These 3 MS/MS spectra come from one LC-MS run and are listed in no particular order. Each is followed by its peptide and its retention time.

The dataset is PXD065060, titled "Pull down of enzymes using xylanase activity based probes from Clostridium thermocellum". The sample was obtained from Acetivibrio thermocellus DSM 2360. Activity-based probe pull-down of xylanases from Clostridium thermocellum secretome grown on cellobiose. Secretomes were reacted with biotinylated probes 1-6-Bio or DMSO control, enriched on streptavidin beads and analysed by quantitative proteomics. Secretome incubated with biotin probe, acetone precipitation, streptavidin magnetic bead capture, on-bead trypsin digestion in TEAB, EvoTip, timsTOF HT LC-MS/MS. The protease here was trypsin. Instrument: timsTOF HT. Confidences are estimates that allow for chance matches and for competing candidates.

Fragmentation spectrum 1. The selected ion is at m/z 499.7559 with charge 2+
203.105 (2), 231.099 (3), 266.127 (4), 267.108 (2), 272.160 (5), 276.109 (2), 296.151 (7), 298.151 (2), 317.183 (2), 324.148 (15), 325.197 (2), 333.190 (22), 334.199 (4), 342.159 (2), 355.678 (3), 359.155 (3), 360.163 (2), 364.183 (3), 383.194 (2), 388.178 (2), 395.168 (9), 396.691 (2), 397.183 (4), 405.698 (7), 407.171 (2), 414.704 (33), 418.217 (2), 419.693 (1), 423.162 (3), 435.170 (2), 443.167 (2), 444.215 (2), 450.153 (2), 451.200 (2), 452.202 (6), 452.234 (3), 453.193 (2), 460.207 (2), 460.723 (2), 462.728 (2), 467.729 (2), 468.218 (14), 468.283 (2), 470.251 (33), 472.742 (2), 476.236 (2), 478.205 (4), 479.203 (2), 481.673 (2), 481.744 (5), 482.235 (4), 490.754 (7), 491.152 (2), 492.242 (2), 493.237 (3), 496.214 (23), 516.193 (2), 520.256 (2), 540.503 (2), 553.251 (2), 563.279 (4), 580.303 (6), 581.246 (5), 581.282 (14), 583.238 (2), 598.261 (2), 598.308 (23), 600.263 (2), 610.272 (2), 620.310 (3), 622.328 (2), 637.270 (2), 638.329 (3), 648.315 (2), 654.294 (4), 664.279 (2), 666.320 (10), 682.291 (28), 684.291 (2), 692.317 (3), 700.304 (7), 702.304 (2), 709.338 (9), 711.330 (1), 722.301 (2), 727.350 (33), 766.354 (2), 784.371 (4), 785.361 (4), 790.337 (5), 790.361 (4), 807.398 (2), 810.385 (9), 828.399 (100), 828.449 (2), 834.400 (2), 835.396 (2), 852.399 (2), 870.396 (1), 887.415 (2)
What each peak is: y2 +WK 333.190, y3 +H 470.251, y4 +Q 598.308, y5 +E 727.350, y5²⁺ 364.183, y6 +T 828.399, y6²⁺ 414.704, b3 +GIT 272.160, b6 +EQH 666.320, b7 +W 852.399, y4-H2O 580.303, y4-NH3 581.282, y5-H2O 709.338, y6-H2O 810.385, y6-H2O²⁺ 405.698, y7-NH3²⁺ 462.728, b4-H2O 383.194, b6-H2O 648.315, a6 638.329, precursor-H2O²⁺ 490.754, int TE 231.099, int QH 266.127, int HW-CO 296.151, int HW 324.148, int TEQ 359.155, int EQH 395.168, int QHW 452.202, int TEQH 496.214, int EQHW 581.246
Leading candidate: GITEQHWK
Posterior probability: 99%
tR = 3.7 min

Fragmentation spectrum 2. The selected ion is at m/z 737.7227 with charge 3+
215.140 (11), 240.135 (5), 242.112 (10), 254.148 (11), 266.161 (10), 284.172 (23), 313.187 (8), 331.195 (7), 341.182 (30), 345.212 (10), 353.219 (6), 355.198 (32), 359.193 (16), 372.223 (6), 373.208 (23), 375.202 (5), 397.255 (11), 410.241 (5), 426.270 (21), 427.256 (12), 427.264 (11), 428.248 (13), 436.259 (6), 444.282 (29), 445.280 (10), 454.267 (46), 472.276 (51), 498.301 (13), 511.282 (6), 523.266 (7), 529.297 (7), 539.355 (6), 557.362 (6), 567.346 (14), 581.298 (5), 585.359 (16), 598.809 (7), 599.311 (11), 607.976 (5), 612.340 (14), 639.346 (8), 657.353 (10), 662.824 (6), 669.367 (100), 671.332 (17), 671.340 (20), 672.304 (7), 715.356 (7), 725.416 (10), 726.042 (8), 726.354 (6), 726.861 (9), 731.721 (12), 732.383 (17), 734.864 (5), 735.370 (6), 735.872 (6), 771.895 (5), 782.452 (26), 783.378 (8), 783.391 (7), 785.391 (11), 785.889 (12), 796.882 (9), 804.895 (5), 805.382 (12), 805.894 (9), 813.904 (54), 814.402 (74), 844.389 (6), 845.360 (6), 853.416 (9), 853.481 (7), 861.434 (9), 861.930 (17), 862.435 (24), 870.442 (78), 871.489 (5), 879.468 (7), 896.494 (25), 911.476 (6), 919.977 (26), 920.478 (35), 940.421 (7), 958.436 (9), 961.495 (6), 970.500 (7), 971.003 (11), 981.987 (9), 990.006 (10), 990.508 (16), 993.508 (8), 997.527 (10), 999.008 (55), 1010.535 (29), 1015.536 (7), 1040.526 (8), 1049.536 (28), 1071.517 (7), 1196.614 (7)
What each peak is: y2 +HK 284.172, y3 +I 397.255, y4 +T 498.301, y5 +N 612.340, y6 +G 669.367, y7 +I 782.452, y8 +N 896.494, y9 +N 1010.535, y10 +W 1196.614, y10²⁺ 598.809, y13²⁺ +QGS 734.864, y14²⁺ +T 785.391, y15²⁺ +G 813.904, y16²⁺ +I 870.442, y17²⁺ +V 919.977, y18²⁺ +T 970.500, y19²⁺ +G 999.008, y20²⁺ +T 1049.536, b2 +LT 215.140, b4 +GT 373.208, b5 +V 472.276, b6 +I 585.359, b9 +GTQ 871.489, b11 +GS 1015.536, y2-H2O 266.161, y8-NH3 879.468, y9-NH3 993.508, y13-NH3²⁺ 726.354, y15-H2O²⁺ 804.895, y15-NH3²⁺ 805.382, y16-H2O²⁺ 861.434, y16-NH3²⁺ 861.930, y18-H2O²⁺ 961.495, y19-H2O²⁺ 990.006, y19-NH3²⁺ 990.508, y20-H2O²⁺ 1040.526, b3-H2O 254.148, b4-H2O 355.198, b5-H2O 454.267, b6-H2O 567.346, b8-H2O 725.416, b9-H2O 853.481, b10-NH3 911.476, b11-H2O 997.527, a4 345.212, a5 444.282, a6 557.362, precursor-H2O³⁺ 731.721, int TGTV 359.193, y13-NH3²⁺+i 726.861, y13²⁺+i 735.370, y13²⁺+2i 735.872, y14²⁺+i 785.889, y15²⁺+i 814.402, y16-NH3²⁺+i 862.435, y17²⁺+i 920.478, y18²⁺+i 971.003
Leading candidate: LTGTVIGTQGSWNNIGNTIHK
Posterior probability: 99%
tR = 7.6 min

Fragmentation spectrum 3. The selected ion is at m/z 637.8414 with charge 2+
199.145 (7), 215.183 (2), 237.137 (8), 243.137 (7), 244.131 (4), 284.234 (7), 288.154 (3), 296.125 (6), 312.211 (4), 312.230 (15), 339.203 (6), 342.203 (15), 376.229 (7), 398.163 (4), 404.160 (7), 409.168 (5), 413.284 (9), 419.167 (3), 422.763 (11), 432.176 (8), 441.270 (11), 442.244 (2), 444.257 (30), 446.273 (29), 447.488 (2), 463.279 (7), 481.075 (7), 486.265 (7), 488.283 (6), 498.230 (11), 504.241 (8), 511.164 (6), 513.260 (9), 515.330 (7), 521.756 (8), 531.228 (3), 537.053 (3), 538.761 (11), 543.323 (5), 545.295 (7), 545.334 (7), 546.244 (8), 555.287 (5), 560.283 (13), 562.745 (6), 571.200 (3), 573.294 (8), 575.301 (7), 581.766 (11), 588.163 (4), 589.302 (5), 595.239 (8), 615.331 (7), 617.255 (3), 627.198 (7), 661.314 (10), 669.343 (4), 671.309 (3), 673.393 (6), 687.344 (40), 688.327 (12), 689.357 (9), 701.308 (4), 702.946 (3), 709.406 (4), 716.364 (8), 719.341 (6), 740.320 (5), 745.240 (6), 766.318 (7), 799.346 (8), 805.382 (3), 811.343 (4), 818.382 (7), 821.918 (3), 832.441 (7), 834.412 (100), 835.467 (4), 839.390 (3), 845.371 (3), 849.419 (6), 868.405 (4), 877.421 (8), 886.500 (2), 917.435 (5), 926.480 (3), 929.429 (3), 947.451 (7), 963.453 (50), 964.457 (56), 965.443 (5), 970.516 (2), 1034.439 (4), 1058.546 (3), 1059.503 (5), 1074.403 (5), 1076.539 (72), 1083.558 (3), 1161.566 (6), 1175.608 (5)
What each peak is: y4 444.257, y5 +E 573.294, y6 +N 687.344, y7 +F 834.412, y8 +E 963.453, y9 +I 1076.539, y10 +V 1175.608, b2 +VV 199.145, b3 +I 312.230, b4 +E 441.270, y5-H2O 555.287, y9-NH3 1059.503, a3 284.234, int VIE 342.203, y8+i 964.457
Leading candidate: VVIEFNEPATR
Posterior probability: 99%
tR = 6.7 min